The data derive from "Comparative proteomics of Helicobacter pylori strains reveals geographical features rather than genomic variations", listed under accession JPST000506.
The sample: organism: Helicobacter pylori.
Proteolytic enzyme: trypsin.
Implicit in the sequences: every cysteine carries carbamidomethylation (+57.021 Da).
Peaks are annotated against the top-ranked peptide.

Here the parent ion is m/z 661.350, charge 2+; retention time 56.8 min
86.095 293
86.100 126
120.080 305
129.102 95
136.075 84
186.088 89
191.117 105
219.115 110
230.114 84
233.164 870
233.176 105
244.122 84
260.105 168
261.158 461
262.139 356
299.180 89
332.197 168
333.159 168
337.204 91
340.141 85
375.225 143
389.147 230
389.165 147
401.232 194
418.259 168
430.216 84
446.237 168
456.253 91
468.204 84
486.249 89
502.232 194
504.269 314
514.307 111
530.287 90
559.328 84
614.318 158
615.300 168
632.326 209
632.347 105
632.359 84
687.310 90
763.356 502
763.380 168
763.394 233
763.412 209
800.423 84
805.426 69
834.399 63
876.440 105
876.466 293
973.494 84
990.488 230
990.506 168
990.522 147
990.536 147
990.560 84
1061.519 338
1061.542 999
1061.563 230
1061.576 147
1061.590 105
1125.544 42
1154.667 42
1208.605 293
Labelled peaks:
mz,ion
262.139,y2 +DK
375.225,y3 +I
504.269,y4 +E
632.326,y5 +Q
763.356,y6 +M
876.440,y7 +I
990.488,y8 +N
1061.519,y9 +A
1208.605,y10 +F
261.158,b2 +IF
332.197,b3 +A
446.237,b4 +N
559.328,b5 +I
129.102,y1-18
486.249,y4-18
614.318,y5-18
615.300,y5-17
430.216,y7-17^2+
800.423,b7-18
233.164,a2
186.088,AN internal
191.117,FA-28 internal
219.115,FA internal
260.105,MQ internal
389.147,MQE internal
502.232,IMQE internal
86.095,L/I immonium
120.080,F immonium
Suggested sequence: IFANIMQEIDK (confident, 99%)
PTMs: none
Theoretical neutral mass: 1320.6748 Da
Backbone bonds with an ion: 9 of 10
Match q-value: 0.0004